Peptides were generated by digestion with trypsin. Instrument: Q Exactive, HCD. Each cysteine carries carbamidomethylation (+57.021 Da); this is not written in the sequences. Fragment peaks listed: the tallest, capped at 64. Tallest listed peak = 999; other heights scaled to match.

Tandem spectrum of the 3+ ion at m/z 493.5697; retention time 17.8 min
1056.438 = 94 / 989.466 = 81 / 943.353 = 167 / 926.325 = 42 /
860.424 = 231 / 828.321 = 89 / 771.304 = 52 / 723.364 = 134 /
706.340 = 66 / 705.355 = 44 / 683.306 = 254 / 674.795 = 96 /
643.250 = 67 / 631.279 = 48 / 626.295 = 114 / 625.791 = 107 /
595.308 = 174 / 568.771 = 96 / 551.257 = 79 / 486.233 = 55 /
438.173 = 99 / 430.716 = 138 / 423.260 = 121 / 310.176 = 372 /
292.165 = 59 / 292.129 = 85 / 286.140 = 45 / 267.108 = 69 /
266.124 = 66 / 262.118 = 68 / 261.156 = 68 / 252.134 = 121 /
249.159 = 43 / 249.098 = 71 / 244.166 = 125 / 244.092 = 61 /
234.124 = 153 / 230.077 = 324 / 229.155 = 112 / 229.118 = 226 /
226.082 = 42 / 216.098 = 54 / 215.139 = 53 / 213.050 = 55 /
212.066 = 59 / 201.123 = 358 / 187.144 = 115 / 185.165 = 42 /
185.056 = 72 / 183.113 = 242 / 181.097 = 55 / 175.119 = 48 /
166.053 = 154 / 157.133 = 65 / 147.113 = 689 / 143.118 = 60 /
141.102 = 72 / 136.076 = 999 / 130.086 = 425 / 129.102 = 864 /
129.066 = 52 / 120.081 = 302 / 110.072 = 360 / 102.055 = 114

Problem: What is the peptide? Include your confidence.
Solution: LDNFEHQGDIYK (firm)

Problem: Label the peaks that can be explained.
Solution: 102.055 = Imm-E; 110.072 = Imm-H; 120.081 = Imm-F; 129.102 = y1-H2O; 130.086 = y1-NH3; 136.076 = Imm-Y; 147.113 = y1; 201.123 = a2; 229.118 = b2; 230.077 = internal DN; 234.124 = internal NF-CO; 249.098 = internal EH-H2O; 262.118 = internal NF; 266.124 = internal HQ; 267.108 = internal EH; 286.140 = internal GDI; 292.165 = y2-H2O; 310.176 = y2; 423.260 = y3; 430.716 = y7^2; 438.173 = internal HQGD; 486.233 = y8-H2O^2; 568.771 = y9^2; 595.308 = y5; 625.791 = y10^2; 626.295 = y10^2 13C; 674.795 = y11-NH3^2; 683.306 = y11^2; 705.355 = y6-H2O; 706.340 = y6-NH3; 723.364 = y6; 860.424 = y7; 989.466 = y8; 1056.438 = b9

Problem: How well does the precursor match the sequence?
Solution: Theoretical m/z = 493.5685, thus error = +2.4 ppm.

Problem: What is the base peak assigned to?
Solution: The m/z 136.076 peak is Imm-Y, meaning the immonium ion of tyrosine.

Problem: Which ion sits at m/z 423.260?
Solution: The ion observed at m/z 423.260 is y3. It represents the last 3 residues (IYK), charge 1+.